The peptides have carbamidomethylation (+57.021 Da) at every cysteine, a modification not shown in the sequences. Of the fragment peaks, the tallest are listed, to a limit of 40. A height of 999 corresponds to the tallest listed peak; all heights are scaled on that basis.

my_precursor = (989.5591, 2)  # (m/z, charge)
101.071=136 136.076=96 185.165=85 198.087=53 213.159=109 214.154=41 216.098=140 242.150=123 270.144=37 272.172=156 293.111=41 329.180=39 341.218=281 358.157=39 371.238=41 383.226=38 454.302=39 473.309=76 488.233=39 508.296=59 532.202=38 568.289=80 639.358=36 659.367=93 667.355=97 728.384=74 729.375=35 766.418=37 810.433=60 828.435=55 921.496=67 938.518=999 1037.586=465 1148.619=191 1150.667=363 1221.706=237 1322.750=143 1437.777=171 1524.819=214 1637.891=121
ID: VLQLSDTAIVPIGYHVPR
How sure: 99%
Modifications: none
Elemental formula: C91H148N24O25
Monoisotopic mass: 1977.1047 Da
Intensity explained: 83%
Stretches of unproven order: V1-L2, P11-I12, G13-Y14, P17-R18
Ion assignments: 938.518 -> y8, 1037.586 -> y9, 1150.667 -> y10, 341.218 -> b3, 1221.706 -> y11, 1524.819 -> y14, 1437.777 -> y13, 272.172 -> y2, 1322.750 -> y12, 101.071 -> imm Q, 242.150 -> int LQ, 1637.891 -> y15, 213.159 -> b2, 667.355 -> int PIGYHV, 136.076 -> imm Y, 185.165 -> a2, 568.289 -> int PIGYH, 728.384 -> y6, 921.496 -> y8-NH3, 810.433 -> b8-H2O, 508.296 -> y4, 828.435 -> b8, 371.238 -> y3, 214.154 -> int LQ-CO, 329.180 -> int QLS, 454.302 -> b4

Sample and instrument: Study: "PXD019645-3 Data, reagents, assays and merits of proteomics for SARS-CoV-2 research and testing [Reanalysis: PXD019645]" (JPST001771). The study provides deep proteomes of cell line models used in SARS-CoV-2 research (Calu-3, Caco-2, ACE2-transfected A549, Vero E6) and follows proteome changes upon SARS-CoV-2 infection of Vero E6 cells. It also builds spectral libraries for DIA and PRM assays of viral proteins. Recorded for this sample: material: cells. Proteolytic enzyme: trypsin. Recorded on Orbitrap Fusion Lumos.